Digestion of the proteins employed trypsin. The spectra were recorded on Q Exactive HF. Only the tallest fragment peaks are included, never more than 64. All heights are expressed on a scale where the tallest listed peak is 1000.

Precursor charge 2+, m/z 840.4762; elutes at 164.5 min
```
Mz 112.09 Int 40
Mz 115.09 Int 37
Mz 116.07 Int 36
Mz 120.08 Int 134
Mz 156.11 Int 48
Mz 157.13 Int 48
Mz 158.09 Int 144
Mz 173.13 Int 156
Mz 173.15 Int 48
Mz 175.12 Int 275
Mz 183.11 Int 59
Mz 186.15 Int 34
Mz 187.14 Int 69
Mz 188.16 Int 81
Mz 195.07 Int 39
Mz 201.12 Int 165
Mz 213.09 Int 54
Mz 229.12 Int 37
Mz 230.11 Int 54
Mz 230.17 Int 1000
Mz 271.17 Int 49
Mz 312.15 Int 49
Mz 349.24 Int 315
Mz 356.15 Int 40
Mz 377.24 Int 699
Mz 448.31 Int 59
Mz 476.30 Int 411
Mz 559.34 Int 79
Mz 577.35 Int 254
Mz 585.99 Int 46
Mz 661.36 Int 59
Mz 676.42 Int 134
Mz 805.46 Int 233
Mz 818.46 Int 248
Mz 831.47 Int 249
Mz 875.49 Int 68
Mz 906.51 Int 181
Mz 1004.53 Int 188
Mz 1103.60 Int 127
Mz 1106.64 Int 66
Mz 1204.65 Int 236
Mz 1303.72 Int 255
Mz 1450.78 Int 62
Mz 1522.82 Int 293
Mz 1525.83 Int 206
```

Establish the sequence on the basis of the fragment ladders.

The 2+ precursor ion, m/z 840.4762, has neutral mass 1678.938 Da.

The y series is read from the C-terminus and starts from water plus a proton (19.018):
y1 175.12: +156.10 = R
y 661.36: +486.24 = an unassigned stretch
y 875.49: +214.13 = a gap (could be L/I + T, in either order)
y 1004.53: +129.04 = a gap consistent with E
y 1103.60: +99.07 = V
y 1204.65: +101.05 = T
y 1303.72: +99.07 = V
Intact peptide (MH+) less the final y ion: 376.23 = F with the terminal +229.16

Series: b; read from: N-terminus; start: a proton (1.007):
b1 377.24: +376.23 = F with the terminal +229.16
b2 476.30: +99.06 = V
b3 577.35: +101.05 = T
b4 676.42: +99.07 = V
b5 805.46: +129.04 = a gap consistent with E
b6 906.51: +101.05 = T
b8 1106.64: +200.13 = a gap (could be L/I + S, or T + V, in either order)

Joining the ladders at b 906.51 and y 661.36: 113.08 = L/I
Joining the ladders at b 1106.64 and y 661.36: 87.05 = S
Joining the ladders at b 1106.64 and y 175.12: 399.19 = an unassigned stretch

Result: [+229.1629]-FVTV[129.04]TLS[399.19]R, incomplete where a mass is shown. Each L may be isoleucine.

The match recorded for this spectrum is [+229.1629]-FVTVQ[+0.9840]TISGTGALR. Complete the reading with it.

The gap of 129.04 is Q[+0.9840], calculated 129.043.
The gap of 399.19 is GTGAL, calculated 399.212.
Peptide mass: 1678.946 Da (calculated).

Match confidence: 0.99
Explained peaks: 175.12 [y1] | 661.36 [y7] | 875.49 [y9] | 1004.53 [y10] | 1103.60 [y11] | 1204.65 [y12] | 1303.72 [y13] | 377.24 [b1] | 476.30 [b2] | 577.35 [b3] | 676.42 [b4] | 805.46 [b5] | 906.51 [b6] | 1106.64 [b8] | 158.09 [y1-NH3] | 271.17 [y2-NH3] | 559.34 [b3-H2O] | 349.24 [a1] | 448.31 [a2] | 831.47 [p-H2O(2+)] | 173.13 [int. VT-CO] | 183.11 [int. VT-H2O] | 201.12 [int. VT] | 229.12 [int. VQ[+0.9840]] | 230.11 [int. TGA] | 112.09 [imm(R-NH3)] | 120.08 [imm(F)] | 230.17 [intact tag]